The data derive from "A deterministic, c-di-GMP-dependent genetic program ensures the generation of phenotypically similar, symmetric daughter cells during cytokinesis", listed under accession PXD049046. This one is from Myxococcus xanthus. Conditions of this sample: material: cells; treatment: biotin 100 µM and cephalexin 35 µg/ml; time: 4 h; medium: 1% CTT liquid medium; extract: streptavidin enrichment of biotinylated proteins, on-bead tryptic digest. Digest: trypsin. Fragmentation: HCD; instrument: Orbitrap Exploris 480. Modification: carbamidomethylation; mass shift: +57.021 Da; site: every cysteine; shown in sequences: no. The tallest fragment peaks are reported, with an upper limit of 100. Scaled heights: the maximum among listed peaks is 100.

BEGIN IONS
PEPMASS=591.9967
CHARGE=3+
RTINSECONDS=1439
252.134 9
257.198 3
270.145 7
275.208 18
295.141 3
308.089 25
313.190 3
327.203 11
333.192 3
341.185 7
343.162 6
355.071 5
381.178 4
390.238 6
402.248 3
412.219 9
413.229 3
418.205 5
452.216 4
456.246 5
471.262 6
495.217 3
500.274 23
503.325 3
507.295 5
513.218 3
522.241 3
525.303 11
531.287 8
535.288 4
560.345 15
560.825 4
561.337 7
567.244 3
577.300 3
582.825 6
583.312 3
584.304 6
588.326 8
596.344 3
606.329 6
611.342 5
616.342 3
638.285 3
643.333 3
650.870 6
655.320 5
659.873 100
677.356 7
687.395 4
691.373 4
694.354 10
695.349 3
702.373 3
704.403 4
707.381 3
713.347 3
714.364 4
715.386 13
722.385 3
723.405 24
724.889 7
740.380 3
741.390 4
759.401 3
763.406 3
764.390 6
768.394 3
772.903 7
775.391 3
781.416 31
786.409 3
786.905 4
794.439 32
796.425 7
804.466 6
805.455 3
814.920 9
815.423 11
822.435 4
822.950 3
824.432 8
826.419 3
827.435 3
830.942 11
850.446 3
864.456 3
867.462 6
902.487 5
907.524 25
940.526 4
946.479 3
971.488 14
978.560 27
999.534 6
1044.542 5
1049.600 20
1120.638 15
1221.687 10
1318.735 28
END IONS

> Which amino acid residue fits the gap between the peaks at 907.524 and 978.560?
The residue matching the gap of 71.036 is alanine (A), residue mass 71.037.

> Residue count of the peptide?
Its length is 17 residues.

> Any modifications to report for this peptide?
No modifications to list.

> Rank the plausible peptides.
IVNEPTAAALAYGLDKK
Assignment confidence: 0.99
Could also be: none

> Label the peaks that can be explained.
PTA-H2O internal (252.134), y2-H2O (257.198), PTA internal (270.145), y2 (275.208), b3 (327.203), PTAA internal (341.185), VNE internal (343.162), y3 (390.238), PTAAA internal (412.219), b4 (456.246), y4 (503.325), y10^2+ (525.303), b5-H2O (535.288), y5 (560.345), y11^2+ (560.825), y12^2+ (611.342), y13-H2O^2+ (650.870), y13^2+ (659.873), b7-H2O (707.381), y14-H2O^2+ (715.386), y6 (723.405), y15-NH3^2+ (772.903), y15^2+ (781.416), y7 (794.439), b8 (796.425), y16-NH3^2+ (822.435), y16^2+ (830.942), b9-NH3 (850.446), b9 (867.462), y8 (907.524), y9 (978.560), y10 (1049.600), y11 (1120.638), y12 (1221.687), y13 (1318.735)

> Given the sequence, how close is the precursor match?
The theoretical value, m/z 591.9964, yields a relative error of +0.6 ppm.